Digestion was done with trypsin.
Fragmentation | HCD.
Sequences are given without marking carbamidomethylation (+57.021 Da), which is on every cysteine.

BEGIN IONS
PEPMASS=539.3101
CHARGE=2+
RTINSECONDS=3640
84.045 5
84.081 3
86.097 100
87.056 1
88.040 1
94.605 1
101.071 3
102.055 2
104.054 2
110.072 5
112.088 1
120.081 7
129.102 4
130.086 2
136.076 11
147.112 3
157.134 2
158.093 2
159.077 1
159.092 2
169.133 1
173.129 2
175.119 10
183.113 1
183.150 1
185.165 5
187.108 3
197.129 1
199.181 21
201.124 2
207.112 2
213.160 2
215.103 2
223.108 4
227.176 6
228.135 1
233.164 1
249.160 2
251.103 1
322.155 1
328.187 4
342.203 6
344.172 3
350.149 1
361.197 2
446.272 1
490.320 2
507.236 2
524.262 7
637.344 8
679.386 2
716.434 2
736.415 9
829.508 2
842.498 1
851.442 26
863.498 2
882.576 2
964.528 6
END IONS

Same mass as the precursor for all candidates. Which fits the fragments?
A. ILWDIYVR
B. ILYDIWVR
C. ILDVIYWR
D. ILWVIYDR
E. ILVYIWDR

The peptide is ILDVIYWR (C). How many b and y ions match? 4 for A, 4 for B, 9 for C, 4 for D and 4 for E.

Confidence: 0.99
Fragment ions:
| m/z | ion |
|---|---|
| 86.097 | imm(L/I) |
| 851.442 | y6 |
| 199.181 | a2 |
| 136.076 | imm(Y) |
| 175.119 | y1 |
| 736.415 | y5 |
| 637.344 | y4 |
| 524.262 | y3 |
| 227.176 | b2 |
| 964.528 | y7 |
| 342.203 | b3 |
| 185.165 | internal-VI-CO |
| 328.187 | internal-LDV |
| 344.172 | y2-NH3 |
| 187.108 | internal-DV-CO |
| 361.197 | y2 |
| 215.103 | internal-DV |
| 159.092 | imm(W) |
| 507.236 | y3-NH3 |
| 213.160 | internal-VI |
| 158.093 | y1-NH3 |
| 350.149 | internal-YW |
| 112.088 | imm(R-NH3) |
| 88.040 | imm(D) |
| 322.155 | internal-YW-CO |